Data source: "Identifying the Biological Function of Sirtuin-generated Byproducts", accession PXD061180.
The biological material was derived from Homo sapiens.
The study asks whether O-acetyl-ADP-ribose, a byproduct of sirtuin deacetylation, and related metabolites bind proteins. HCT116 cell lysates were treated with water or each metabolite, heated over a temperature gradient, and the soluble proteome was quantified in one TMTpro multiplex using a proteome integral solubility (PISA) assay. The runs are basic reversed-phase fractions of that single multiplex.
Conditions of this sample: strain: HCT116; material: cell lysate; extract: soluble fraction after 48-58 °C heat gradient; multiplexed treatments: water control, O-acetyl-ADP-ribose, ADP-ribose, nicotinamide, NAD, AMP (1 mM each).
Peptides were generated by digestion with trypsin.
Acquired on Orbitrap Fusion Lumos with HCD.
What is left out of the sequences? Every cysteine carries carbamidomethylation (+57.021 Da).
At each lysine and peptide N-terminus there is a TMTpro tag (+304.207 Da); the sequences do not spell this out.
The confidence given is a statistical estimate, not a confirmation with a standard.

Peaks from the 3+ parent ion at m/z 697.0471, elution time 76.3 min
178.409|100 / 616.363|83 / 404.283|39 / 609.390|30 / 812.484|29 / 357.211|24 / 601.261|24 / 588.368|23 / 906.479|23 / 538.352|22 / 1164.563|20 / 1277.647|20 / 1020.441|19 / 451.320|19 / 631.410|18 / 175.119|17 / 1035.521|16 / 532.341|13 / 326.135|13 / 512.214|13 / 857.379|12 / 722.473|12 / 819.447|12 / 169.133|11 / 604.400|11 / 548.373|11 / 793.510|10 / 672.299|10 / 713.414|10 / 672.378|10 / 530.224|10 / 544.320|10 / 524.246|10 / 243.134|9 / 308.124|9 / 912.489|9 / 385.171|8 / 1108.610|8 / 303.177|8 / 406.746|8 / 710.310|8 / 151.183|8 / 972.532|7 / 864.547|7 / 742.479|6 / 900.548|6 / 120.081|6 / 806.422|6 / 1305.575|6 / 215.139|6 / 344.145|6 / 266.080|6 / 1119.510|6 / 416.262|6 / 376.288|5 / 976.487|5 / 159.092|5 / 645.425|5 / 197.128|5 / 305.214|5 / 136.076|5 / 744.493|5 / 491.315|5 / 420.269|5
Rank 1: VPDPVLEESFQQLQR (confident, 99%)
Mods: only the fixed ones; Molecular formula: C87[13C]7H150N22[15N]2O29; Calculated monoisotopic mass: 2088.1176 Da; Precursor mass error: +0.9 ppm; Share of listed intensity explained: 38%; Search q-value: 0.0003; Source protein: Periplakin (PPL, O60437); Protein's organism: Homo sapiens; Neutral mass: 2088.119 Da; Order taken from the database: P2-D3
Peaks accounted for:
175.12 → y1
303.18 → y2
416.26 → y3
544.32 → y4
672.38 → y5
819.45 → y6
906.48 → y7
1035.52 → y8
1164.56 → y9
1277.65 → y10
404.28 → b1
616.36 → b3
713.41 → b4
812.48 → b5
376.29 → a1
588.37 → a3
120.08 → imm(F)
305.21 → tag ion